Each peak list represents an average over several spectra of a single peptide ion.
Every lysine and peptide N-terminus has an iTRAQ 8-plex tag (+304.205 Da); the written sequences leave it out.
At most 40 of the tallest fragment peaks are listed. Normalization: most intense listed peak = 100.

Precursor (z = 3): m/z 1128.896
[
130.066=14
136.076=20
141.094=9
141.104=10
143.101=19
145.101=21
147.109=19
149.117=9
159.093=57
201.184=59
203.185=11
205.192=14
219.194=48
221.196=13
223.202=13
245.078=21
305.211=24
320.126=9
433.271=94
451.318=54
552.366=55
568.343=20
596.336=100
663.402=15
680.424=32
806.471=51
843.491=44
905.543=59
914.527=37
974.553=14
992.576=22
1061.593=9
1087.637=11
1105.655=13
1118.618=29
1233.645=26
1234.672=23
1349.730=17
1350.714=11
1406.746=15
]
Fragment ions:
451.318 → y1
552.366 → y2
680.424 → y3
843.491 → y4
914.527 → y5
1061.593 → y6
1118.618 → y7
1233.645 → y8
433.271 → b1
596.336 → b2
806.471 → b4
905.543 → b5
992.576 → b6
1105.655 → b7
1349.730 → b9
1406.746 → b10
663.402 → y3-NH3
974.553 → b6-H2O
1087.637 → b7-H2O
568.343 → a2
245.078 → ED internal
320.126 → DGF internal
136.076 → immonium Y
159.093 → immonium W
305.211 → tag ion
1350.714 → b9 iso1
Sequence: QYPIVSIEDGLDESDWDGFAYQTK (99%)
PTMs: only the fixed ones | Molecular formula: C139[13C]14H226N34[15N]2O50 | Calculated monoisotopic mass: 3383.6659 Da | Intensity explained: 75% | Cleavages seen: 16 of 23 | From protein: Enolase (eno, P0A6P9) | Residues: 283-306 | Residues the ladder does not order: P3-I4, E8-D9, L11-W16

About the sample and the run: Sample organism: Escherichia coli. Which fragmentation method? HCD.